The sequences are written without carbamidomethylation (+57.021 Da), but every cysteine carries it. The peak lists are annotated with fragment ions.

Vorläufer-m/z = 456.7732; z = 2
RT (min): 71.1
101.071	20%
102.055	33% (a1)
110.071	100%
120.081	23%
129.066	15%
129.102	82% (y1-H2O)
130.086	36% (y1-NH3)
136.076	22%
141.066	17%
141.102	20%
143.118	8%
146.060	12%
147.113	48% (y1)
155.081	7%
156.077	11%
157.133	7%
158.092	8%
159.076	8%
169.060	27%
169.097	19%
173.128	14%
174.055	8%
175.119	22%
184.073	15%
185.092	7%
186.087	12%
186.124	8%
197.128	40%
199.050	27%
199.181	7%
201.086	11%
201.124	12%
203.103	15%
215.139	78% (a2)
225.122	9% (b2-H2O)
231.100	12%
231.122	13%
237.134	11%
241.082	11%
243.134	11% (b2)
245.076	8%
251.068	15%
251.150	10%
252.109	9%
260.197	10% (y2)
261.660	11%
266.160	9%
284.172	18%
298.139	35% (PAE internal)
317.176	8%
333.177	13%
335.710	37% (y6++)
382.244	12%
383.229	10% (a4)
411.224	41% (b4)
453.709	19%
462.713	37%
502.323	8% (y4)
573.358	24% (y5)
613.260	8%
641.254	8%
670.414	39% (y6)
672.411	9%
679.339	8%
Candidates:
- ELPAELIK (prob. 99%)
PTMs: none; Formula: C42H73N9O13; Monoisotopic mass: 911.5328 Da; From protein: 5-methyltetrahydropteroyltriglutamate--homocysteine S-methyltransferase (D9Q98_006405, A0A9D4TK58); Position in protein: 407-414; Measured neutral mass: 911.532 Da; Order taken from the database: E1-L2, E5-L6

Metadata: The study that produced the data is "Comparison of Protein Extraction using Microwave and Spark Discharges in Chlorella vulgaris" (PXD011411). The sample was sourced from Chlorella vulgaris. The study compares protein extraction from the green alga Chlorella vulgaris by classical microwave treatment and by a self-developed spark discharge (plasma), and looks at protein modifications to judge which method is gentler. Proteins were recovered from the supernatant and the pellet, processed either directly after treatment or after 2 h incubation on ice. Experimental condition: material: whole cells; treatment: spark discharge; extract: pellet; time: directly processed. Digestion was done with trypsin. Setup: Q Exactive, HCD.